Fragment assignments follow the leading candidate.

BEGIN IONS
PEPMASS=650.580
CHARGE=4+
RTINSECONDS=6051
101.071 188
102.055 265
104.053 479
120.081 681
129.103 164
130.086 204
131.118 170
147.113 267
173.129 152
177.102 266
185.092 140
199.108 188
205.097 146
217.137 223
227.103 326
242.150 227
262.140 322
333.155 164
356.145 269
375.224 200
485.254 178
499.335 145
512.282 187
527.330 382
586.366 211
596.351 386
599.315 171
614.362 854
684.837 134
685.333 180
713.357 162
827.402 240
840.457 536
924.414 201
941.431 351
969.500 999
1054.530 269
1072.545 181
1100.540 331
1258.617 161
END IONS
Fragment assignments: 147.113 y1 +K, 262.140 y2 +D, 375.224 y3 +L, 512.282 y4 +H, 599.315 y5 +S, 713.357 y6 +N, 827.402 y7 +N, 1054.530 y9 +LN, 1258.617 y11 +GF, 527.330 b5, 614.362 b6 +S, 840.457 b8 +PE, 969.500 b9 +E, 485.254 b9^2+, 1100.540 b10 +M, 129.103 y1-H2O, 130.086 y1-NH3, 924.414 y8-NH3, 684.837 y12-H2O^2+, 685.333 y12-NH3^2+, 596.351 b6-H2O, 173.129 a2, 499.335 a5, 586.366 a6, 1072.545 a10, 177.102 int GF-CO, 185.092 int SP, 199.108 int PE-CO, 205.097 int GF, 227.103 int PE, 242.150 int LQ, 333.155 int QGF, 356.145 int PEE, 101.071 imm(Q), 102.055 imm(E), 104.053 imm(M), 120.081 imm(F)
Likeliest peptide: SLRAVSPEEMLQGFLNNNSHLDK
Confidence: 0.99
Formula: C111H179N33O37S; Theoretical neutral mass: 2598.2860 Da; Explained intensity: 93%; Cleavages seen: 14 of 22; Measured neutral mass: 2598.291 Da

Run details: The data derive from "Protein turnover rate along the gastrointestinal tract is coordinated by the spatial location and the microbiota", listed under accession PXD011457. The sample material stems from Mus musculus. Conditions of this sample: fraction: SAX fraction pH 3. The digestion used trypsin. Tandem mass spectra were obtained by HCD.